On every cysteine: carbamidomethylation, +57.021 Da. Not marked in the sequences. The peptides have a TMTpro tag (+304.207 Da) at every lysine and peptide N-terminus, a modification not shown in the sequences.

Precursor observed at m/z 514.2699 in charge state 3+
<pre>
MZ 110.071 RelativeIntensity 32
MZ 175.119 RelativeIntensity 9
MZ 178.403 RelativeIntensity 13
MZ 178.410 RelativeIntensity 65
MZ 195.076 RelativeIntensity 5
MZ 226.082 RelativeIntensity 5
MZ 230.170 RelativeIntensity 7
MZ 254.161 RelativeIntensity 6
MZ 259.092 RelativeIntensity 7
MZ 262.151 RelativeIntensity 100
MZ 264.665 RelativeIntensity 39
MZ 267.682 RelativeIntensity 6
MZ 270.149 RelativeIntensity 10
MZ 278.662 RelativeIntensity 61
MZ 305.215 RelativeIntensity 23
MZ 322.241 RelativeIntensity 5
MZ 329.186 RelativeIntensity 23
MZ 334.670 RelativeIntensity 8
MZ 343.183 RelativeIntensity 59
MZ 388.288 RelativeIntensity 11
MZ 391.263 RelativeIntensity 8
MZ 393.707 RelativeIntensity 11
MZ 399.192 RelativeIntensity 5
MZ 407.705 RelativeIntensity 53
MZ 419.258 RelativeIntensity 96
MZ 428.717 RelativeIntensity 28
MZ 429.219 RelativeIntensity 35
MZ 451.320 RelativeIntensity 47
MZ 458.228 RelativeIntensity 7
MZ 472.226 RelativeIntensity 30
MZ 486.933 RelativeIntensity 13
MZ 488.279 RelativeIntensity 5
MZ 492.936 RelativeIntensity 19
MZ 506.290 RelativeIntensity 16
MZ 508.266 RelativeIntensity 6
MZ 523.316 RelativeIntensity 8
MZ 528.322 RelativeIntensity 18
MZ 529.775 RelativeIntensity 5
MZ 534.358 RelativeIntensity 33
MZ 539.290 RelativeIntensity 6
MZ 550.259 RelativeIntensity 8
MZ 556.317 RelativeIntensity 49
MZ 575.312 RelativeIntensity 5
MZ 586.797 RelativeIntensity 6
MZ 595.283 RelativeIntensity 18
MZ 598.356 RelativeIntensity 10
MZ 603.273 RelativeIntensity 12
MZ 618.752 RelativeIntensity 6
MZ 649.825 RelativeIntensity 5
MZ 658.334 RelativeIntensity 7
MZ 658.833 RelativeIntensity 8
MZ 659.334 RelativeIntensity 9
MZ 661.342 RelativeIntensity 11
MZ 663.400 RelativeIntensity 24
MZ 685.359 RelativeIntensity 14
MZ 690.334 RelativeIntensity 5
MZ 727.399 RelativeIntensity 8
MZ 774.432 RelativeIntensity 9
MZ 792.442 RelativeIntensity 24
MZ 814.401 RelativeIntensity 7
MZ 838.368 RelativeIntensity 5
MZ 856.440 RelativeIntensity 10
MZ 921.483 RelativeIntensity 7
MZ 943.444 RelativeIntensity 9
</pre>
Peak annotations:
y1	451.320
y2	598.356
y3	727.399
y4	856.440
b1	419.258
b2	556.317
b2++	278.662
b3	685.359
b3++	343.183
b4	814.401
b4++	407.705
b5	943.444
b5++	472.226
y2-CH4SO	534.358
y3-CH4SO	663.400
y4-CH4SO	792.442
y5-CH4SO	921.483
b2-NH3	539.290
b2-NH3++	270.149
b3-NH3++	334.670
b4-NH3++	399.192
a1	391.263
a2	528.322
parent-CH4SO+++	492.936
parent-H2O+++	508.266
internal-EE	259.092
Imm-H	110.071
whole tag	305.215
Candidate sequences:
  NHEEEM(ox)K [0.99]
PTMs: oxidation on M6; Chemical formula: C52[13C]14H107N13[15N]4O22S; Theoretical neutral mass: 1539.7848 Da; Intensity explained: 56%; Bond coverage: 6 of 6; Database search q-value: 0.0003

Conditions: organism=Homo sapiens. Experimental condition: strain: HCT116; material: cell lysate; extract: soluble fraction after 48-58 °C heat gradient; multiplexed treatments: water control, O-acetyl-ADP-ribose, ADP-ribose, nicotinamide, NAD, AMP (1 mM each). Enzyme used for proteolysis: trypsin. Acquisition details: instrument Orbitrap Fusion Lumos, fragmentation HCD.